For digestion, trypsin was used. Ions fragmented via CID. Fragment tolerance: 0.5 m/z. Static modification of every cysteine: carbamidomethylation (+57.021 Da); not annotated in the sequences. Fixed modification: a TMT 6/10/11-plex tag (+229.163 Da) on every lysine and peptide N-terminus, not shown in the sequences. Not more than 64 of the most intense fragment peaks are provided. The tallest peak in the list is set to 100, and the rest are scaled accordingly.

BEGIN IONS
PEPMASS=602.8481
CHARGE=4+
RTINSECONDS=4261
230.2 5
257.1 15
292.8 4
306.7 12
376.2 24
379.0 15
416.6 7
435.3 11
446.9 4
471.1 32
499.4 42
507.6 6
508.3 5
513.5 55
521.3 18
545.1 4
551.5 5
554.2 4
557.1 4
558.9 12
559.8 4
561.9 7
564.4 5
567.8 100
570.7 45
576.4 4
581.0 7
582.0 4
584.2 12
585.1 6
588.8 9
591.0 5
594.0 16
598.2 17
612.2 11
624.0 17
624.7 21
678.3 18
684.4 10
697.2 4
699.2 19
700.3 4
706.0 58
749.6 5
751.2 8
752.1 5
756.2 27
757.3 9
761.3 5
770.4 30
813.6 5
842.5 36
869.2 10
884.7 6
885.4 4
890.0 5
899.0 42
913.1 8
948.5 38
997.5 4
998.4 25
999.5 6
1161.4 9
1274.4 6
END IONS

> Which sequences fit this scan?
QLIDGLEYLHSQGIVHK (99%)

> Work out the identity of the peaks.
{"y1": 376.2, "y2(2+)": 257.1, "y3": 612.2, "y3(2+)": 306.7, "y7": 997.5, "y7(2+)": 499.4, "y8(2+)": 567.8, "y9(2+)": 624.7, "y9(3+)": 416.6, "y10(2+)": 706.0, "y11(2+)": 770.4, "y13(3+)": 570.7, "y14(2+)": 913.1, "y16(3+)": 684.4, "b2": 471.1, "b3": 584.2, "b4": 699.2, "b5": 756.2, "b6": 869.2, "b6(2+)": 435.3, "b7": 998.4, "b8": 1161.4, "b9": 1274.4, "b13(2+)": 842.5, "b14(2+)": 899.0, "b15(2+)": 948.5, "y8-H2O(2+)": 558.9, "y11-H2O(2+)": 761.3, "b14-H2O(2+)": 890.0, "b16(3+) or y16-H2O(3+)": 678.3, "precursor-H2O(4+)": 598.2, "b3 isotope": 585.1, "b4 isotope": 700.3, "b5 isotope": 757.3, "b7 isotope": 999.5}

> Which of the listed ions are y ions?
y1, y2, y3, y7, y8, y9, y10, y11, y13, y14 and y16.

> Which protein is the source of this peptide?
Serine/threonine-protein kinase STK11 (Stk11, Q9WTK7), residues 159 to 175; the same sequence is also encoded elsewhere (other genes: 1).

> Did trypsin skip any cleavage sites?
Missed cleavages: none.

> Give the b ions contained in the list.
b2, b3, b4, b5, b6, b7, b8, b9, b13, b14 and b15.